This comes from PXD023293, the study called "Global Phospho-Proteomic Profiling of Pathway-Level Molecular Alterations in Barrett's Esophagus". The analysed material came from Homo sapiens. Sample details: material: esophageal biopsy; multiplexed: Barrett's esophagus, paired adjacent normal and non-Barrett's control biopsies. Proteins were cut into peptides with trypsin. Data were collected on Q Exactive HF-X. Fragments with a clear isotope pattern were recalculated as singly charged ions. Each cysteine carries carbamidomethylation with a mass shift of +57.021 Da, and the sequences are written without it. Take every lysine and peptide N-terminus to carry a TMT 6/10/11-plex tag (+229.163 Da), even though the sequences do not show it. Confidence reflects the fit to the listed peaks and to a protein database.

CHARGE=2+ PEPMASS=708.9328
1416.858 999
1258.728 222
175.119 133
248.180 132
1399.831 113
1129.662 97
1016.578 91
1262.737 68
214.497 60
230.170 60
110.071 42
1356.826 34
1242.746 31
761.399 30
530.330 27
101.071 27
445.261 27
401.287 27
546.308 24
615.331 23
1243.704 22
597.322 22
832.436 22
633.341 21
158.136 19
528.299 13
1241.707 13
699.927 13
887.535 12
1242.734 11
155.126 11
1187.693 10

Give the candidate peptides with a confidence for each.
1) GKNEELIR	95%

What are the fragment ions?
| m/z | ion |
|---|---|
| 175.12 | y1 |
| 230.17 | cleaved tag |
| 401.29 | y3 |
| 530.33 | y4 |
| 699.93 | prec-H2O^2 |
| 887.54 | b4 |
| 1016.58 | b5 |
| 1129.66 | b6 |
| 1242.75 | b7 |
| 1416.86 | prec |

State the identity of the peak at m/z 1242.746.
What appears at m/z 1242.746 is b7, namely the first 7 residues (GKNEELI), charge 1+.

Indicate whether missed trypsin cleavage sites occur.
Cleavage was missed after K2, for a total of 1.

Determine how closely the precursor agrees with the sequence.
Theory gives m/z 708.9324; the error is then +0.6 ppm.

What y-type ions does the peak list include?
y1, y3 and y4.